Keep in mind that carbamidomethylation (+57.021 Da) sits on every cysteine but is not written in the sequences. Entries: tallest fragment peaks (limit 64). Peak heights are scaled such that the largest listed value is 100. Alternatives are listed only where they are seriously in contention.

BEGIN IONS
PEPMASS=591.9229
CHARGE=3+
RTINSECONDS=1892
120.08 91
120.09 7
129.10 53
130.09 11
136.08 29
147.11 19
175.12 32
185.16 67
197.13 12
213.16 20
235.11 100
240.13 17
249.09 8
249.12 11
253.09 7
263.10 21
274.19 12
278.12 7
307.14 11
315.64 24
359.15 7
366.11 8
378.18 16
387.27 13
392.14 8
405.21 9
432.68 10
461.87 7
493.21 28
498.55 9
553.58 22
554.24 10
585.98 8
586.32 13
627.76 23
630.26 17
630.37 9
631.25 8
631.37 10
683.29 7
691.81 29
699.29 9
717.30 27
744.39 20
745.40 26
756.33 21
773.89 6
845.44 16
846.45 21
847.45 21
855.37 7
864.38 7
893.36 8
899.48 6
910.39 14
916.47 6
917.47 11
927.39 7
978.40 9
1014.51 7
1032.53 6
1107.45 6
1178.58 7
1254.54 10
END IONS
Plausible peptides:
- DFEKFENFSHDACK - almost certain, 99%
Molecular formula: C78H108N20O26S
Monoisotopic mass: 1772.7464 Da
Mass error: +0.2 ppm
Share of listed intensity explained: 57%
From protein: F-box domain-containing protein (fbxc-50, O16541)
Location: 168-181
Species: Caenorhabditis elegans
Observed mass: 1772.747 Da
Peak identities:
- 147.11: y1
- 307.14: y2
- 378.18: y3
- 493.21: y4
- 630.26: y5
- 315.64: y5^2+
- 717.30: y6
- 359.15: y6^2+
- 864.38: y7
- 432.68: y7^2+
- 978.40: y8
- 1107.45: y9
- 554.24: y9^2+
- 1254.54: y10
- 627.76: y10^2+
- 691.81: y11^2+
- 756.33: y12^2+
- 553.58: y13^3+
- 263.10: b2
- 392.14: b3
- 910.39: b7
- 129.10: y1-H2O
- 130.09: y1-NH3
- 699.29: y6-H2O
- 683.29: y11-NH3^2+
- 893.36: b7-NH3
- 235.11: a2
- 253.09: int(HD)
- 405.21: int(FEK)
- 120.08: immonium F

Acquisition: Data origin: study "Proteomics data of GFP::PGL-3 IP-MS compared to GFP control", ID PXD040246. Source species: Caenorhabditis elegans. Experimental condition: material: embryos; treatment: heat stress (26 °C); extract: GFP-Trap immunoprecipitation. The enzyme used for digestion was trypsin. Instrument: Orbitrap Exploris 480, HCD.